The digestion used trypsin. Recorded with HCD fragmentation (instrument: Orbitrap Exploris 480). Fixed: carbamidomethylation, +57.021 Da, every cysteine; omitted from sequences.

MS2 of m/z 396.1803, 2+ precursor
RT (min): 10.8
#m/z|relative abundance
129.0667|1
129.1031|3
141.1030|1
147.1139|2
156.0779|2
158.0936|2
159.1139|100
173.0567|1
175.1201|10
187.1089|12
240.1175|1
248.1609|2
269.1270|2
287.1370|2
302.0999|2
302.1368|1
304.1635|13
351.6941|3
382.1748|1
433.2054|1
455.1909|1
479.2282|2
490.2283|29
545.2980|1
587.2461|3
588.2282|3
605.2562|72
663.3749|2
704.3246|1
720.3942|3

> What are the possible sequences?
SVDDAQ[+0.9840]R
P(correct): 0.99

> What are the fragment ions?
159.11 a2
605.26 y5
490.23 y4
304.16 y2
187.11 b2
175.12 y1
588.23 y5-NH3
587.25 y5-H2O
287.14 y2-NH3
302.10 internal DDA
158.09 y1-NH3
302.14 b3
704.32 y6